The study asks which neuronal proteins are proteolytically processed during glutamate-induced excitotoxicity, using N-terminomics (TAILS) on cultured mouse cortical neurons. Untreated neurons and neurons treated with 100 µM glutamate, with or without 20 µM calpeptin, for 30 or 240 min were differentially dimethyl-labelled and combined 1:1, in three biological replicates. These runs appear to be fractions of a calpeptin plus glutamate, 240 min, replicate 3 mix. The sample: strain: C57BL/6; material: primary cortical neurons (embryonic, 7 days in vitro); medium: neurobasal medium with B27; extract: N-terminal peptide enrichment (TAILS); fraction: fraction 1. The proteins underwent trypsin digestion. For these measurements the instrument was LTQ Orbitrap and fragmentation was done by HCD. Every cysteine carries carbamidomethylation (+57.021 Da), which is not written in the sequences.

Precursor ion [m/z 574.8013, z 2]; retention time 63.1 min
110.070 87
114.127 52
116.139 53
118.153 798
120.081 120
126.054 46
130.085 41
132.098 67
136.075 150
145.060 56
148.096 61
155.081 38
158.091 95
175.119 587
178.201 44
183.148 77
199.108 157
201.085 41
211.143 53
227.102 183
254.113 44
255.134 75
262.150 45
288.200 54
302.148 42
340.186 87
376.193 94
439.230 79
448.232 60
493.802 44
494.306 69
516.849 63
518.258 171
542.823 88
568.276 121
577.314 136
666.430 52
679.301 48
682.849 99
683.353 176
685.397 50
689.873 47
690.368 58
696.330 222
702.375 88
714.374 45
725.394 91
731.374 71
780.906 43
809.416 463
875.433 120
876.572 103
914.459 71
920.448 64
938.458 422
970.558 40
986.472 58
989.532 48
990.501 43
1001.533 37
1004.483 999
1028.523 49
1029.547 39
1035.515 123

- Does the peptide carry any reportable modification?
  No modification to report.

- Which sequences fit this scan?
  LPELQEYTR 0.99

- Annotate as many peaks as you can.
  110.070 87 ?
114.127 52 ?
116.139 53 ?
118.153 798 ?
120.081 120 ?
126.054 46 ?
130.085 41 ?
132.098 67 ?
136.075 150 imm(Y)
145.060 56 ?
148.096 61 ?
155.081 38 ?
158.091 95 y1-NH3
175.119 587 y1
178.201 44 ?
183.148 77 a2
199.108 157 ?
201.085 41 ?
211.143 53 b2
227.102 183 ?
254.113 44 ?
255.134 75 ?
262.150 45 ?
288.200 54 ?
302.148 42 ?
340.186 87 b3
376.193 94 ?
439.230 79 y3
448.232 60 ?
493.802 44 ?
494.306 69 ?
516.849 63 ?
518.258 171 y8++
542.823 88 ?
568.276 121 y4
577.314 136 ?
666.430 52 ?
679.301 48 y5-NH3
682.849 99 ?
683.353 176 ?
685.397 50 ?
689.873 47 ?
690.368 58 ?
696.330 222 y5
702.375 88 ?
714.374 45 ?
725.394 91 ?
731.374 71 ?
780.906 43 ?
809.416 463 y6
875.433 120 ?
876.572 103 ?
914.459 71 ?
920.448 64 y7-H2O
938.458 422 y7
970.558 40 ?
986.472 58 ?
989.532 48 ?
990.501 43 ?
1001.533 37 ?
1004.483 999 ?
1028.523 49 ?
1029.547 39 ?
1035.515 123 y8

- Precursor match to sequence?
  Theoretical m/z 574.8009; mass error +0.6 ppm.

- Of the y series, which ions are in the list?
  y1, y3, y4, y5, y6, y7 and y8.

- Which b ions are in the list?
  b2 and b3.